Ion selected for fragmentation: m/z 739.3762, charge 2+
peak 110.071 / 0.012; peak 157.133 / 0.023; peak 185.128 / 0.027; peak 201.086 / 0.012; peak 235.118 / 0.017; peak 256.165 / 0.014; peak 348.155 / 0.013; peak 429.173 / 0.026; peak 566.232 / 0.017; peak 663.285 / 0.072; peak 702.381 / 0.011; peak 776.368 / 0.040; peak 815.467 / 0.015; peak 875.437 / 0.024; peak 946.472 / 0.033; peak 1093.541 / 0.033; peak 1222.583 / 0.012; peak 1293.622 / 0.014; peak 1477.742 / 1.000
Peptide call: ALAEFAVLPHHSEG (almost certain)
Mods: none; Chemical formula: C67H100N18O20; Cleavages seen: 9 of 13; Protein match: Extracellular matrix organizing protein FRAS1 (FRAS1, Q86XX4); Taxon: Homo sapiens
Peak identities:
peak 110.071 / 0.012 imm H; peak 157.133 / 0.023 a2; peak 185.128 / 0.027 b2; peak 201.086 / 0.012 ?; peak 235.118 / 0.017 ?; peak 256.165 / 0.014 b3; peak 348.155 / 0.013 internal-AEF; peak 429.173 / 0.026 y4; peak 566.232 / 0.017 y5; peak 663.285 / 0.072 y6; peak 702.381 / 0.011 b7; peak 776.368 / 0.040 y7; peak 815.467 / 0.015 b8; peak 875.437 / 0.024 y8; peak 946.472 / 0.033 y9; peak 1093.541 / 0.033 y10; peak 1222.583 / 0.012 y11; peak 1293.622 / 0.014 y12; peak 1477.742 / 1.000 parent

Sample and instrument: The sample was taken from Homo sapiens. Recorded for this sample: run type: fraction series; strain: SK-N-MC expressing HLA-A*02:01; material: cells; health: Ewing sarcoma; treatment: untreated; extract: HLA class I peptides (bb7.2 immunoprecipitation); fraction: 2. These are peptides measured without any protease digest. Which instrument? Orbitrap Fusion.